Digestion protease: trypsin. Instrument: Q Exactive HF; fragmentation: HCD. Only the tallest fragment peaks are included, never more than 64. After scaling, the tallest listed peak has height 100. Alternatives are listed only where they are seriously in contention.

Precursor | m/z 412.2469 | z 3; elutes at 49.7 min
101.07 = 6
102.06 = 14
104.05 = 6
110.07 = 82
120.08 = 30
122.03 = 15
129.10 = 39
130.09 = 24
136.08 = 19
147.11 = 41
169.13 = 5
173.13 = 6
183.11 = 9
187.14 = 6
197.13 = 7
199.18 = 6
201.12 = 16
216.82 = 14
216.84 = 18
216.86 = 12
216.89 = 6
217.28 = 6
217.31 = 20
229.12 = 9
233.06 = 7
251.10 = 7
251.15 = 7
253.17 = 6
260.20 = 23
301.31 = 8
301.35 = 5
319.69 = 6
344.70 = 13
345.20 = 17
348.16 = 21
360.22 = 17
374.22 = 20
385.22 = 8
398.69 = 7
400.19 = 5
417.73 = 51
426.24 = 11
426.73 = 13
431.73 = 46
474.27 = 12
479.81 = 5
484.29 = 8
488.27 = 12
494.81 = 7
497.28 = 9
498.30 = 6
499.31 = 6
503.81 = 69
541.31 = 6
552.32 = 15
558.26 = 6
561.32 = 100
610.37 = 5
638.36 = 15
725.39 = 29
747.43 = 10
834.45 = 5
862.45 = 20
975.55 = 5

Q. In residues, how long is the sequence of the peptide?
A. Residue count: 11.

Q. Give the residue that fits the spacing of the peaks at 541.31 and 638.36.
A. Delta = 97.05; match: proline (P) (residue mass 97.05).

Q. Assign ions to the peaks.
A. 147.11 y1 | 260.20 y2 | 541.31 y5 | 638.36 y6 | 319.69 y6^2 | 503.81 y9^2 | 561.32 y10^2 | 229.12 b2 | 498.30 b4 | 975.55 b9 | 488.27 b9^2 | 129.10 y1-H2O | 130.09 y1-NH3 | 494.81 y9-H2O^2 | 552.32 y10-H2O^2 | 201.12 a2 | 169.13 internal-VP-CO | 197.13 internal-VP | 251.15 internal-HL | 385.22 internal-DLR | 484.29 internal-DLRV | 110.07 immonium H

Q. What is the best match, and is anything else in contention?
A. IDLRVPSGHLK, probability 99%

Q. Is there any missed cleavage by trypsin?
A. 1, located after R4.

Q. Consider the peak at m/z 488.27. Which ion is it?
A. The ion at m/z 488.27 is b9^2, corresponding to the first 9 residues (IDLRVPSGH), charge 2+.